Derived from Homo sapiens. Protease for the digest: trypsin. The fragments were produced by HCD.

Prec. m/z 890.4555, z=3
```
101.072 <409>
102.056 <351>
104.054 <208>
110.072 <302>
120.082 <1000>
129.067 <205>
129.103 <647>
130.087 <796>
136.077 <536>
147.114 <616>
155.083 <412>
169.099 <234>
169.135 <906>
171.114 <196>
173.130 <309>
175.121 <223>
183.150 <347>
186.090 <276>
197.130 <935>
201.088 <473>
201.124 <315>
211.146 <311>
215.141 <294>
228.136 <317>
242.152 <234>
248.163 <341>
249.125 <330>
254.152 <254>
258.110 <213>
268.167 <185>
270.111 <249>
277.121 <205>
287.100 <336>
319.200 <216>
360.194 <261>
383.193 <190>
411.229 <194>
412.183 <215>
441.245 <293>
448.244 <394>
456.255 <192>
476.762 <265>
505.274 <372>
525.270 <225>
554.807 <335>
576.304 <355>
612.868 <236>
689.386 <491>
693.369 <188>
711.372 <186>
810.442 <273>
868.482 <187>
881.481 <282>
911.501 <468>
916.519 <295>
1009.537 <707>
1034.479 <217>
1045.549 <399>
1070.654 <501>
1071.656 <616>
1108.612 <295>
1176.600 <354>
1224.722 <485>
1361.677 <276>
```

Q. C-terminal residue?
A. Lysine (K)

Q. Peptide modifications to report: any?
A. No, there is none to report.

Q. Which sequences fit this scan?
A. VPGGAELSVAAGVAEGQMENILQEATK (prob. 99%)

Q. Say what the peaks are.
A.
101.072 Imm-Q
102.056 Imm-E
104.054 Imm-M
129.103 y1-H2O
130.087 y1-NH3
147.114 y1
169.135 a2
186.090 internal-GGA
197.130 b2
228.136 internal-AGV
242.152 internal-VAA
248.163 y2
254.152 b3
258.110 internal-GAE
319.200 y3
412.183 internal-PGGAE
448.244 y4
525.270 internal-PGGAEL
576.304 y5
689.386 y6
693.369 b8-H2O
711.372 b8
810.442 b9
881.481 b10
916.519 y8
1009.537 b12
1045.549 y9
1108.612 b13
1176.600 y10
1361.677 y12

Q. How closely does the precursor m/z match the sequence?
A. The deviation from the calculated m/z of 890.4532 is +2.6 ppm.

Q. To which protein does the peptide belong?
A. Phosphatidylinositol-3,5-bisphosphate 3-phosphatase MTMR3 (MTMR3, Q13615), residues 672 to 698.

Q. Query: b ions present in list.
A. b2, b3, b8, b9, b10, b12 and b13.